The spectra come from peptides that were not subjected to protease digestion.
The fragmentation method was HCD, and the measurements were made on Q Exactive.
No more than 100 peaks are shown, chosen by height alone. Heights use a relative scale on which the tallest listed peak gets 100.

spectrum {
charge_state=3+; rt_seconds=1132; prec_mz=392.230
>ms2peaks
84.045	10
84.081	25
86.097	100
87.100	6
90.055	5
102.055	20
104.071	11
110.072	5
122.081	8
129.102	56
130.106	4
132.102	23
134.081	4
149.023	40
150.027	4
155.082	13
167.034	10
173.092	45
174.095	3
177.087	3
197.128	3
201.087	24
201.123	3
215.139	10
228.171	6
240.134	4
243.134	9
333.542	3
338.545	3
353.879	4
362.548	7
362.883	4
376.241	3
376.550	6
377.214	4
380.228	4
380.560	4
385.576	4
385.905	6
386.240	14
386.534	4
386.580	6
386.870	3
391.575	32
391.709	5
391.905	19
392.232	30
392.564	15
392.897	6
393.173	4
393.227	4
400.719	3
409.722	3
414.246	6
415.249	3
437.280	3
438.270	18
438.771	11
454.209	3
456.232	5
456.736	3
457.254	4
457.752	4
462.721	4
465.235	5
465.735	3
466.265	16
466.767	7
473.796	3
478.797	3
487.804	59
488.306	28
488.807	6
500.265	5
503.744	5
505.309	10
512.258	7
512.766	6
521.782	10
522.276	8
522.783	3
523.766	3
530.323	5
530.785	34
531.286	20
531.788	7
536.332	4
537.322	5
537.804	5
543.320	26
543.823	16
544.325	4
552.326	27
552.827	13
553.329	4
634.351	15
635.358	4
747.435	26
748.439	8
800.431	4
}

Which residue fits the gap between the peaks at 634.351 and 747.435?
Between the peaks lies a gap of 113.084, matching leucine or isoleucine (L/I), for which the residue mass is 113.084.

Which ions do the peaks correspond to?
  84.05 imm E-H2O
  84.08 imm K-NH3
  86.10 imm L/I
  87.10 imm L/I M+1
  102.06 y1-H2O
  173.09 a2
  174.10 a2 M+1
  201.09 b2
  215.14 int IE-CO
  228.17 int VK
  243.13 int IE
  377.21 y3
  392.23 p+++
  392.56 p+++ M+1
  392.90 p+++ M+2
  393.23 p+++ M+3
  414.25 int EKR
  415.25 int EKR M+1
  438.27 y7++
  438.77 y7++ M+1
  478.80 y8-H2O++
  487.80 y8++
  488.31 y8++ M+1
  488.81 y8++ M+2
  505.31 y4
  543.32 y9-H2O++
  543.82 y9-H2O++ M+1
  544.33 y9-H2O++ M+2
  552.33 y9++
  552.83 y9++ M+1
  553.33 y9++ M+2
  634.35 y5
  635.36 y5 M+1
  747.44 y6
  748.44 y6 M+1

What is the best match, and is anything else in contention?
1) AEVKIEKRTT (confidence 0.99)

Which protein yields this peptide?
E3 ubiquitin-protein ligase HUWE1 (HUWE1, Q7Z6Z7), residues 208 to 217.

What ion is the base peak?
Identity of m/z 86.097: imm L/I - the immonium ion of leucine or isoleucine.